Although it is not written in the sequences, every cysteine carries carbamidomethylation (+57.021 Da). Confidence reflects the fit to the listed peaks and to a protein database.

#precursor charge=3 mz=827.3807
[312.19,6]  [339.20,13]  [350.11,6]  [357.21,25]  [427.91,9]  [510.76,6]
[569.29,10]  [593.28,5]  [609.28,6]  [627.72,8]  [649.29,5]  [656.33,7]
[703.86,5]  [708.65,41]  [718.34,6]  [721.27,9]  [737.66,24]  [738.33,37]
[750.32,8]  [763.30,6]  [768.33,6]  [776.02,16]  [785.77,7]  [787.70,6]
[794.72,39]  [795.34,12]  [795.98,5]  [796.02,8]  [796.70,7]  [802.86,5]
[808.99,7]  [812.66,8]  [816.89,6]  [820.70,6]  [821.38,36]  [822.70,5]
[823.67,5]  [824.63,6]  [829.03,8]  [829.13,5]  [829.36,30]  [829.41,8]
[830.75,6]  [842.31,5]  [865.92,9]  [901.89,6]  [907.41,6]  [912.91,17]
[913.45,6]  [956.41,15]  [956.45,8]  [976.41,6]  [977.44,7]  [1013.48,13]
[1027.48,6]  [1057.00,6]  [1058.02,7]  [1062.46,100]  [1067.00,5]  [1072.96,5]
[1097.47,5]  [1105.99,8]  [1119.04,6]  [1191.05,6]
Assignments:
| m/z | ion |
|---|---|
| 912.91 | y18++ |
| 956.41 | y19++ +S |
| 1062.46 | y21++ +PD |
| 1105.99 | y22++ +S |
| 737.66 | y22+++ |
| 1191.05 | y24++ +GL |
| 357.21 | b4 |
| 569.29 | b6 +PD |
| 656.33 | b7 +S |
| 1013.48 | y21-H3PO4++ |
| 1057.00 | y22-H3PO4++ |
| 1097.47 | y22-NH3++ |
| 339.20 | b4-H2O |
| 718.34 | b15-NH3++ |
| 794.72 | precursor-H3PO4+++ |
| 821.38 | precursor-H2O+++ |
Suggested sequence: VGLSPDSPAGDRNSVGS[+79.9663]EGSVGSIR (doubtful); else VGLSPDSPAGDRNS[+79.9663]VGSEGSVGSIR (doubtful); else VGLSPDSPAGDRNSVGSEGS[+79.9663]VGSIR (doubtful)
The site of the modification is ambiguous.

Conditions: Sample source (organism): Homo sapiens. Proteolysis was carried out with trypsin. Tandem mass spectra were obtained on autoflex.